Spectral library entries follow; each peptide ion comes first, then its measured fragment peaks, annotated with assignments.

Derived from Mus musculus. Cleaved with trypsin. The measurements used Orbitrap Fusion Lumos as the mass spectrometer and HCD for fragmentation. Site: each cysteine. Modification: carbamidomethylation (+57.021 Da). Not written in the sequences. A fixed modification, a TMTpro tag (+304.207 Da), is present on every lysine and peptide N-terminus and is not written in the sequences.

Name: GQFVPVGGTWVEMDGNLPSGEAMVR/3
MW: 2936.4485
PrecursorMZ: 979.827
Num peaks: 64
120.081 3 imm F
159.092 32 imm W
169.134 7 internal-VP-CO
175.119 13 y1
178.260 14
185.092 3 internal-PS
197.129 3 internal-VP
229.119 3 internal-VE
230.170 4
254.150 4 internal-PVG
258.160 5 internal-WV-CO
274.188 3 y2
286.156 3 internal-WV
287.099 3 internal-DGN
305.215 3 cleaved tag
311.172 5 internal-PVGG
362.236 4 b1
368.720 5
370.070 2
371.157 3 internal-PSGE
387.098 6
394.209 13
405.229 4 y3
412.218 5 internal-NLPS
442.193 3 internal-PSGEA
451.320 6
462.302 3 a2
472.774 3
476.265 10 y4
490.296 16 b2
497.236 3
531.223 3
552.294 3
570.304 3
574.326 3
580.289 3
598.299 4 internal-PVGGTW
599.316 3
609.367 9 a3
635.404 3
637.364 51 b3
658.362 9
662.327 5 y6
708.437 13 a4
735.429 5
736.432 100 b4
749.363 6 y7
828.408 3 y8-H2O
829.393 6 y8-NH3
846.322 2
846.415 74 y8
932.554 14 b6
959.500 12 y9
989.574 5 b7
1046.598 4 b8
1073.538 3 y10
1129.637 10 b9-H2O
1130.553 18 y11
1147.644 10 b9
1245.588 11 y12
1376.626 6 y13
1377.641 6 y13 iso1
1505.672 8 y14
1605.746 3
Reliability: very strong

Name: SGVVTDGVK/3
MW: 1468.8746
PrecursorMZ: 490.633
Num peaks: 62
120.081 1
147.113 1
171.076 3
173.056 2 internal-DG
178.261 3
183.113 3 internal-VT-H2O
189.087 3 internal-TD-CO
199.071 2 internal-TD-H2O
201.124 3 internal-VT
217.082 10 internal-TD
226.119 3
230.170 7
232.177 2
256.093 1 internal-TDG-H2O
274.104 10 internal-TDG
298.140 2
305.215 5 cleaved tag
309.156 4
321.210 8
323.225 8
324.206 2
327.167 5
345.176 2
351.727 1
360.756 1
365.725 5
373.172 1 internal-VTDG
374.730 6
387.720 7
388.288 3
392.247 5 b1
420.993 3
423.238 2
431.257 1 b2-H2O
444.263 2
449.268 26 b2
450.318 5
451.320 100 y1
451.750 1
455.947 2
460.754 1
461.305 1
508.341 2
520.342 20 a3
535.268 2
547.335 4
548.337 93 b3
550.389 11 y2
592.363 2
606.307 1
607.411 21 y3
619.411 4 a4
646.406 2
647.406 40 b4
704.422 2 y4-H2O
722.438 10 y4
730.444 2 b5-H2O
748.453 3 b5
805.477 2 y5-H2O
823.487 5 y5
863.481 5 b6
920.503 14 b7
Reliability: very strong

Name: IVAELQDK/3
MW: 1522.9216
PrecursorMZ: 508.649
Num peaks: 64
101.071 6 imm Q
102.055 8 imm E
124.087 2
136.076 4
159.091 2
171.113 2 internal-VA
178.255 7
178.265 10
181.060 2
194.647 2
197.129 5
201.087 5 internal-AE
215.139 2
225.124 4
226.163 3 y1 2+
227.066 4
230.170 10
232.177 2
233.128 2
242.150 8 internal-LQ
244.092 3 internal-QD
268.166 2
283.677 3 y2 2+
294.706 3
305.215 14 cleaved tag
321.209 3
331.214 2
338.701 13 y3-H2O 2+
340.151 1
347.706 2 y3 2+
365.243 2
386.731 2
387.757 2
388.288 10
390.304 9 a1
418.299 34 b1
443.274 3
450.316 2
451.320 40 y1
461.304 2
489.372 1 a2
495.325 2
517.367 38 b2
560.409 2 a3
565.343 2
566.347 59 y2
580.362 2
587.405 2
588.405 47 b3
661.419 4
662.374 2
676.392 3 y3-H2O
677.380 22 y3-NH3
689.453 10 a4
694.406 17 y3
716.446 5
717.447 100 b4
772.462 2
774.506 2
802.536 2 a5
807.486 2 y4
830.532 9 b5
872.445 1
873.441 2
Reliability: very strong

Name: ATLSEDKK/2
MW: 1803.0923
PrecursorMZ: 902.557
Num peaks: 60
104.107 7
106.269 7
113.752 7
114.037 7
121.608 7
125.720 7
135.484 9
149.054 10
149.112 11
149.123 19
149.129 24
149.135 38
149.141 36
149.147 100
149.154 58
149.159 39
149.166 33
149.172 24
149.183 12
167.487 11
173.150 10
178.224 9
178.248 14
178.264 81
210.026 18
230.170 61
287.052 12
290.548 11
304.230 13
305.214 35 cleaved tag
348.257 13 a1
376.252 49 b1
388.289 22
440.262 14
442.314 24
451.320 31 y1
477.300 20 b2
590.388 13 b3
636.089 11
724.407 11
726.503 13
728.503 12
824.478 20
872.514 24
880.515 21
881.517 24
883.626 52 y2
893.536 16
894.016 53
921.485 30 b6
998.652 26 y3
1074.400 15
1330.170 13
1428.847 16 y7
1501.552 12
1574.939 16
1631.971 15
1643.962 33
1645.964 16
1646.975 84
Reliability: very strong

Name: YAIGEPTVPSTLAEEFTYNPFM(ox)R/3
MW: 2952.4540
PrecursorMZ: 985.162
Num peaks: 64
102.055 4 imm E
110.071 4
120.081 5 imm F
167.081 4 internal-PS-H2O
171.113 4 internal-IG
175.119 6 y1
178.255 19
178.265 30
181.097 25 internal-PT-H2O
183.414 3
185.092 3 internal-PS
199.107 10 internal-PT
201.086 3 internal-AE
214.412 3
230.170 4
250.118 5
252.170 3
256.485 3
259.093 4 internal-EE
268.130 15 internal-PST-H2O
280.166 4
286.140 11 internal-PST
298.747 3
305.216 5 cleaved tag
371.231 3
380.043 3
403.070 3
442.267 4
451.321 5
468.279 14 b1
470.263 5 internal-PSTLA
485.252 7
502.278 20 y4-CH4SO
539.316 31 b2
559.317 4
566.275 17 y4
599.300 6 internal-PSTLAE
616.320 14 y5-CH4SO
620.626 4
624.409 7 a3
648.558 3
652.400 39 b3
663.274 4
680.321 11 y5
709.421 21 b4
779.385 10 y6-CH4SO
810.470 9 a5
837.459 8
838.464 100 b5
843.378 6 y6
880.433 11 y7-CH4SO
917.493 6
944.437 9 y7
1018.555 19 b7-H2O
1027.496 14 y8-CH4SO
1036.568 19 b7
1091.495 5 y8
1107.638 9 a8
1117.621 11 b8-H2O
1135.634 25 b8
1156.541 10 y9-CH4SO
1285.583 13 y10-CH4SO
1356.620 13 y11-CH4SO
1754.841 10 y15-CH4SO
Reliability: very strong